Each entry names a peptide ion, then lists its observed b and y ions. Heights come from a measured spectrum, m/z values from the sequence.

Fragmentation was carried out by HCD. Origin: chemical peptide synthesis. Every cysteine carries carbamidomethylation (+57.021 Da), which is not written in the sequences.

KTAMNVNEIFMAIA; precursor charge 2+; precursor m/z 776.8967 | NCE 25
{203.14, 31.0} "y2" / {274.18, 7.0} "y3" / {301.19, 1.0} "b3" / {405.22, 5.0} "y4" / {432.23, 4.0} "b4" / {444.72, 3.0} "b8^2" /
{501.26, 13.0} "b9^2" / {552.29, 8.0} "y5" / {574.79, 61.0} "b10^2" / {640.31, 57.0} "b11^2" / {645.34, 9.0} "b6" / {675.83, 100.0} "b12^2" /
{732.37, 14.0} "b13^2" / {759.38, 3.0} "b7" / {888.42, 5.0} "b8" / {1001.51, 20.0} "b9" / {1148.58, 24.0} "b10" / {1279.62, 9.0} "b11" /
{1350.65, 23.0} "b12"

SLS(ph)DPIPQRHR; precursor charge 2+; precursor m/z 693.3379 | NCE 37
{175.12, 19.0} "y1" / {201.12, 3.0} "b2" / {312.18, 5.0} "y2" / {347.20, 17.0} "y5^2" / {403.74, 3.0} "y6^2" / {452.27, 100.0} "y7^2" /
{509.78, 1.0} "y8^2" / {693.39, 18.0} "y5" / {903.53, 3.0} "y7"

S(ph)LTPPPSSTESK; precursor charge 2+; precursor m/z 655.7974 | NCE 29
{147.11, 1.0} "y1" / {234.14, 5.0} "y2" / {281.09, 15.0} "b2" / {368.18, 3.0} "y7^2" / {382.14, 25.0} "b3" / {416.71, 14.0} "y8^2" /
{465.23, 85.0} "y9^2" / {515.76, 5.0} "y10^2" / {638.30, 2.0} "y6" / {735.35, 10.0} "y7" / {832.40, 31.0} "y8" / {929.46, 100.0} "y9" /
{1030.51, 2.0} "y10"

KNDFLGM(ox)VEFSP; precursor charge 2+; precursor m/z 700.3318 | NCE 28
{116.07, 100.0} "y1" / {203.10, 68.0} "y2" / {243.15, 2.0} "b2" / {350.17, 4.0} "y3" / {358.17, 3.0} "b3" / {411.69, 10.0} "b7^2" /
{461.23, 5.0} "b8^2" / {479.21, 1.0} "y4" / {505.24, 5.0} "b4" / {525.75, 10.0} "b9^2" / {599.28, 4.0} "b10^2" / {618.32, 17.0} "b5" /
{642.80, 9.0} "b11^2" / {675.35, 6.0} "b6" / {822.38, 17.0} "b7" / {921.45, 18.0} "b8" / {1050.49, 33.0} "b9" / {1197.56, 18.0} "b10" /
{1284.59, 20.0} "b11"

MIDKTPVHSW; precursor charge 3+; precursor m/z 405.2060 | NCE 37
{205.10, 42.0} "y1" / {245.13, 12.0} "b2" / {292.13, 50.0} "y2" / {313.16, 14.0} "y5^2" / {360.16, 5.0} "b3" / {427.73, 2.0} "y7^2" /
{429.19, 100.0} "y3" / {485.24, 1.0} "y8^2" / {488.25, 2.0} "b4" / {505.26, 3.0} "b9^2" / {528.26, 12.0} "y4" / {589.30, 5.0} "b5" /
{625.31, 47.0} "y5" / {726.36, 15.0} "y6" / {785.42, 1.0} "b7" / {854.45, 3.0} "y7" / {969.48, 5.0} "y8"

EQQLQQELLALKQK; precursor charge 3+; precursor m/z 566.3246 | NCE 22
{258.11, 9.0} "b2" / {275.17, 2.0} "y2" / {294.20, 5.0} "y5^2" / {350.74, 4.0} "y6^2" / {386.17, 3.0} "b3" / {403.27, 3.0} "y3" /
{407.28, 5.0} "y7^2" / {471.80, 7.0} "y8^2" / {499.25, 3.0} "b4" / {516.35, 3.0} "y4" / {535.83, 42.0} "y9^2" / {587.39, 6.0} "y5" /
{599.86, 100.0} "y10^2" / {656.40, 94.0} "y11^2" / {700.47, 5.0} "y6" / {720.43, 96.0} "y12^2" / {784.46, 2.0} "y13^2" / {813.56, 3.0} "y7" /
{884.41, 2.0} "b7" / {1070.66, 2.0} "y9"

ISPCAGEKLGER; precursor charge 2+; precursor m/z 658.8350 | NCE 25
{175.12, 1.0} "y1" / {201.12, 3.0} "b2" / {510.25, 2.0} "y9^2" / {558.78, 100.0} "y10^2" / {602.29, 16.0} "y11^2" / {788.43, 4.0} "y7" /
{859.46, 4.0} "y8" / {1019.49, 2.0} "y9" / {1116.55, 7.0} "y10"

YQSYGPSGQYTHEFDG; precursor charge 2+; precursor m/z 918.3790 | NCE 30
{292.13, 100.0} "b2" / {379.16, 43.0} "b3" / {604.24, 24.0} "y5" / {619.26, 12.0} "y11^2" / {647.77, 6.0} "y12^2" / {705.28, 19.0} "y6" /
{868.35, 14.0} "y7" / {1053.43, 14.0} "y9" / {1140.46, 6.0} "y10" / {1237.51, 44.0} "y11" / {1294.53, 58.0} "y12" / {1457.60, 20.0} "y13" /
{1544.63, 45.0} "y14"

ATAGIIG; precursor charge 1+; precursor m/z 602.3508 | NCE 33
{173.09, 12.0} "b2" / {189.12, 20.0} "y2" / {244.13, 1.0} "b3" / {301.15, 100.0} "b4" / {302.21, 2.0} "y3" / {414.23, 44.0} "b5" /
{527.32, 4.0} "b6"

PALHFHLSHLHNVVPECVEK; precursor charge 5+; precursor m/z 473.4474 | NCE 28
{147.11, 5.0} "y1" / {169.10, 5.0} "b2" / {276.16, 6.0} "y2" / {352.19, 8.0} "b6^2" / {375.22, 6.0} "y3" / {381.18, 14.0} "y6^2" /
{408.73, 3.0} "b7^2" / {419.24, 2.0} "b4" / {430.90, 13.0} "b11^3" / {452.25, 2.0} "b8^2" / {468.91, 100.0} "b12^3" / {501.94, 30.0} "b13^3" /
{520.77, 3.0} "b9^2" / {535.25, 15.0} "y4" / {566.31, 2.0} "b5" / {577.32, 4.0} "b10^2" / {645.85, 10.0} "b11^2" / {664.30, 7.0} "y5" /
{702.87, 22.0} "b12^2" / {703.37, 22.0} "b6" / {752.40, 8.0} "b13^2" / {761.35, 53.0} "y6" / {801.94, 3.0} "b14^2" / {1153.63, 2.0} "b10"